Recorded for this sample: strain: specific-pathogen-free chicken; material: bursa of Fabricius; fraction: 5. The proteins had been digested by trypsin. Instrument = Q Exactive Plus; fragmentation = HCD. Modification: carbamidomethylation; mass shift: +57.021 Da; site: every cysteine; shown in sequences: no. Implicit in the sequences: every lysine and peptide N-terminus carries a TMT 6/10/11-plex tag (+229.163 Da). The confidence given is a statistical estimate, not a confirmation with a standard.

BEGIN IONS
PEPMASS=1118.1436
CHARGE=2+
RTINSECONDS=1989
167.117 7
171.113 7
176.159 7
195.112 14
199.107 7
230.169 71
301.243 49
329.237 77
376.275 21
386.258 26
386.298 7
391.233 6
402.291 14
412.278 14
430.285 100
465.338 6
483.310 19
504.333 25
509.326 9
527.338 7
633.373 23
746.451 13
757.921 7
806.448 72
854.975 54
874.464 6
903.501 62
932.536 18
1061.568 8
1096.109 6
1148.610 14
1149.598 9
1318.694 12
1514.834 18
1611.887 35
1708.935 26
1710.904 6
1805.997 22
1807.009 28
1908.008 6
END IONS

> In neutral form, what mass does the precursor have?
Take the m/z, subtract 1.00728, multiply what remains by 2, and you get 2234.273 Da.

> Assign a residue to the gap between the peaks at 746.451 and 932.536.
Subtraction gives 186.085, which matches the residue mass of tryptophan (W) (186.079).

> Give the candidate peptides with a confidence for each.
VTPPPPVGLSEWIEQK
Match confidence: 0.99

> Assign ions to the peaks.
376.275 y1, 504.333 y2, 633.373 y3, 746.451 y4, 932.536 y5, 1061.568 y6, 1148.610 y7, 1514.834 y11, 757.921 y11²⁺, 1611.887 y12, 806.448 y12²⁺, 1708.935 y13, 854.975 y13²⁺, 1805.997 y14, 903.501 y14²⁺, 329.237 b1, 430.285 b2, 527.338 b3, 412.278 b2-H2O, 509.326 b3-H2O, 301.243 a1, 402.291 a2, 167.117 int PP-CO, 171.113 int GL, 195.112 int PP, 199.107 int TP, 391.233 int PPPV, 230.169 tag ion, 1807.009 y14+i

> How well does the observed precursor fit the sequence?
The error is +0.4 ppm relative to the theoretical m/z of 1118.1431.

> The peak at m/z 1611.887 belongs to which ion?
The m/z 1611.887 peak is y12, meaning the last 12 residues (PPVGLSEWIEQK), charge 1+.